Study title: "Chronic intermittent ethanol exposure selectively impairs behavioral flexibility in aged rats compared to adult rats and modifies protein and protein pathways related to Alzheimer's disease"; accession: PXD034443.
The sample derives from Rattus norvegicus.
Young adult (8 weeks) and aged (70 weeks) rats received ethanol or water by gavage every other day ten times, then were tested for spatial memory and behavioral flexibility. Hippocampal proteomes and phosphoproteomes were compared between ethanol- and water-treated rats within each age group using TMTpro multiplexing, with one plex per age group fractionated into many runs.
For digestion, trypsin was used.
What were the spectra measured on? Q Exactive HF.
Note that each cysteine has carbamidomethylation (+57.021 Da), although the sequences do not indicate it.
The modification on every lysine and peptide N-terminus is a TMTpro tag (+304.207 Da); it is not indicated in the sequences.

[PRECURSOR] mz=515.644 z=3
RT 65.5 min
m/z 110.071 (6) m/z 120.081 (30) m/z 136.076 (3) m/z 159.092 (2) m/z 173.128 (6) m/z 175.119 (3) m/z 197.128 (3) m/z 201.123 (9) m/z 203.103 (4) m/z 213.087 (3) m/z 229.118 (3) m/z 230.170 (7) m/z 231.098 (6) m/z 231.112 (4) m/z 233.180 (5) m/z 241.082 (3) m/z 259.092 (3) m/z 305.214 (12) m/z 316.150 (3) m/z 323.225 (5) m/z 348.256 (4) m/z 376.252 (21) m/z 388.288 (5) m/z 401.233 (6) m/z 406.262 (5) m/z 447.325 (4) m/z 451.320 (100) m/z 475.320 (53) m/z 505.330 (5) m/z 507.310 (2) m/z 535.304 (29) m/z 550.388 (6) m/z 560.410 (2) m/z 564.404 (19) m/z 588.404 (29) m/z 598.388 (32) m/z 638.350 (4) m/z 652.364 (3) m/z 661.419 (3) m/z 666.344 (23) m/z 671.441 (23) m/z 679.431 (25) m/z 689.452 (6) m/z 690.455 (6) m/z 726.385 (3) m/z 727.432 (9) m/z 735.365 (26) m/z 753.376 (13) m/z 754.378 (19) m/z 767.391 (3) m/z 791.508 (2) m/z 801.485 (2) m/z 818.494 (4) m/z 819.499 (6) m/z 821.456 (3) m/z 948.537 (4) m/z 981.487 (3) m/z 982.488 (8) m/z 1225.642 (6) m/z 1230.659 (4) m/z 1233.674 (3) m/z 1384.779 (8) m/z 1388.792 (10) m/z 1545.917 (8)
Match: AVITEEFK (high, 99%)
Modified residues: only the fixed ones
Calculated monoisotopic mass: 1543.9107 Da
Bond coverage: 7 of 7
Species: Rattus norvegicus
Measured neutral mass: 1543.910 Da
Residues the ladder does not order: none
Matched peaks: y1 at 451.320; b2 at 475.320; y2 at 598.388; imm(F) at 120.081; b3 at 588.404; b4-H2O at 671.441; b1 at 376.252; intact tag at 305.214; y3 at 727.432; TE internal at 231.098; b4 at 689.452; a1 at 348.256; TE-CO internal at 203.103; a2 at 447.325; b5 at 818.494; EE internal at 259.092; TE-H2O internal at 213.087; EE-H2O internal at 241.082; a3 at 560.410